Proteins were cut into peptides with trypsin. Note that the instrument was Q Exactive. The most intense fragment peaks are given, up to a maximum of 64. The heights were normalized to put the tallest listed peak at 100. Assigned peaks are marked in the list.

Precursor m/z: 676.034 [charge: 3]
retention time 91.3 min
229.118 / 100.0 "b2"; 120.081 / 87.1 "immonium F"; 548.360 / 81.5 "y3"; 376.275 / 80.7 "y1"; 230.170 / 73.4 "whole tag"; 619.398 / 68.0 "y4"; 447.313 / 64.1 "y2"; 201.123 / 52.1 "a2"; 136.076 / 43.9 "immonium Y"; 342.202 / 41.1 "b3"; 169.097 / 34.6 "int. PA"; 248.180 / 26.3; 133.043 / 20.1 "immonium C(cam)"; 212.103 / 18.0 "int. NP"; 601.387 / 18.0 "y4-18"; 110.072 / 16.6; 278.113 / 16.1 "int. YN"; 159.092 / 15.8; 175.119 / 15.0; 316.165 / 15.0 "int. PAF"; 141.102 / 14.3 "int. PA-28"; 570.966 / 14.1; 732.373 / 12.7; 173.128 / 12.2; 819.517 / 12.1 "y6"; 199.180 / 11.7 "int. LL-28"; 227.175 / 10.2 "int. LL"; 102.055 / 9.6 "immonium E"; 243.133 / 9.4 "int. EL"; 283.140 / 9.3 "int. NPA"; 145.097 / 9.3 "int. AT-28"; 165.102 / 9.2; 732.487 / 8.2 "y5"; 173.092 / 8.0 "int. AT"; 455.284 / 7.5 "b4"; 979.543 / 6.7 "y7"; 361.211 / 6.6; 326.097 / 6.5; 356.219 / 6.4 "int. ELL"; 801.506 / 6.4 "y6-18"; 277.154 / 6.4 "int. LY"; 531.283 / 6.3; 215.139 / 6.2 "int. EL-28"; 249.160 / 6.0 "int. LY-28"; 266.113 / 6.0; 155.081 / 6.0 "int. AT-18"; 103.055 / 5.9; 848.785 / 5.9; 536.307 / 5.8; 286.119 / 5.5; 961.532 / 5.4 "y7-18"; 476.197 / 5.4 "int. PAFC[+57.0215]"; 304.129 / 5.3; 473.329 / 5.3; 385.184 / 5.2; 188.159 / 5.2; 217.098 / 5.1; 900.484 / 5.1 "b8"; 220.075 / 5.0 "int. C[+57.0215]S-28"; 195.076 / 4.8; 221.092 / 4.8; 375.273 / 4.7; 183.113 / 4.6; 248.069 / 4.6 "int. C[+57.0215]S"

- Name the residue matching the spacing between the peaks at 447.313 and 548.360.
  The gap equals 101.047 and corresponds to threonine (T), which has a residue mass of 101.048.

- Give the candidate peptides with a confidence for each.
  VELLYNPAFC[+57.0215]SLATAK[+229.1629] 99%

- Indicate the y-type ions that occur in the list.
  y1, y2, y3, y4, y5, y6 and y7.